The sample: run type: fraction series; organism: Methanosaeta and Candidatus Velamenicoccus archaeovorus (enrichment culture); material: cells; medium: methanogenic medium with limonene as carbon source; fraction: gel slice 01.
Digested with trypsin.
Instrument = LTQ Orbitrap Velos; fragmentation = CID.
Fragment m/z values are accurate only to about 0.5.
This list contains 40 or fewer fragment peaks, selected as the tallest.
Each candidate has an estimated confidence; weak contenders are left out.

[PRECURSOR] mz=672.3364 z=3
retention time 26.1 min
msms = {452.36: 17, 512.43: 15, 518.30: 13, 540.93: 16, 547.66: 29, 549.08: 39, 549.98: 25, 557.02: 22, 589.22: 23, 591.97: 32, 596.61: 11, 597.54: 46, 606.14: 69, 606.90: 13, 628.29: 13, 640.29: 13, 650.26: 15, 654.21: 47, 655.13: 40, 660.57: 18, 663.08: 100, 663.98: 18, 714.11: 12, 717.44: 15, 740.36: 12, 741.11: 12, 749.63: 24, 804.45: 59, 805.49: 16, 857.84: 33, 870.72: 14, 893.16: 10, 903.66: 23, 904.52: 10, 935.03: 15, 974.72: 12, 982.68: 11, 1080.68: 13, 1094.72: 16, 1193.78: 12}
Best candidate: ETAPAKEQDAAVSQAEIEK (almost certain)
Precursor error: +0.9 ppm | Share of listed intensity explained: 48% | Backbone bonds with an ion: 9 of 18 | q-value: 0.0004
Fragment matches: 452.36 is y8++ or b5-H2O, 512.43 is b10-H2O++, 518.30 is y4, 557.02 is b11++, 589.22 is y5, 597.54 is b12-H2O++, 606.14 is b12++, 650.26 is b13++, 714.11 is b14++, 717.44 is y6, 740.36 is b15-H2O++, 749.63 is b15++, 804.45 is y7, 805.49 is y7 isotope, 857.84 is y16++, 870.72 is b17++, 893.16 is y17++, 903.66 is y8, 904.52 is y8 isotope, 974.72 is y9